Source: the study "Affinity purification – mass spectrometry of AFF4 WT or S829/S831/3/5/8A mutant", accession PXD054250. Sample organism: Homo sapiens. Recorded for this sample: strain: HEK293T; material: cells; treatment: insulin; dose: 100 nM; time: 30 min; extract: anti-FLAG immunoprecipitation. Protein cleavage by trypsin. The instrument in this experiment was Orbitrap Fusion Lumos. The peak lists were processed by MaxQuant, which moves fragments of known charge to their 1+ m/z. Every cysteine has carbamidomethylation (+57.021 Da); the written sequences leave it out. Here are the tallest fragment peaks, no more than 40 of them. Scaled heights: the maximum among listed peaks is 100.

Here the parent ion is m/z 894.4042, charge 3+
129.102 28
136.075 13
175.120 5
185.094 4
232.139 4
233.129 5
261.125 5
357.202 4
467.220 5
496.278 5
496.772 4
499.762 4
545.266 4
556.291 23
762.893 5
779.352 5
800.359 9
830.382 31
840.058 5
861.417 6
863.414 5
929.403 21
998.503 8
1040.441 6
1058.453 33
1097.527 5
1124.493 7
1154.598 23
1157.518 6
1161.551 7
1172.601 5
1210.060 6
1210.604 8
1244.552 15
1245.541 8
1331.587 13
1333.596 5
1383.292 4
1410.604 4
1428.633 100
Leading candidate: YPESNRT[Phospho]PVKPSSVEEEDSFFR selected as M+1
How sure: favoured, 70%
Runners-up: YPES[Phospho]NRTPVKPSSVEEEDSFFR selected as M+1, outside chance, 25%
Species: Homo sapiens
Precursor neutral mass: 2680.191 Da (M+1 peak)
Peak labels (best match): imm(Y) at 136.075; y1 at 175.120; internal PS at 185.094; a2 at 233.129; b2 at 261.125; y4 at 556.291; b14-H3PO4²⁺ at 762.893; y6 at 800.359; b7-H3PO4 at 830.382; precursor-H3PO4³⁺ at 861.417; y7 at 929.403; y8-H2O at 1040.441; y8 at 1058.453; b9 at 1124.493; b10-H3PO4 at 1154.598; y9 at 1157.518; y20-H3PO4²⁺ at 1161.551; y10 at 1244.552; y11 at 1331.587; y12 at 1428.633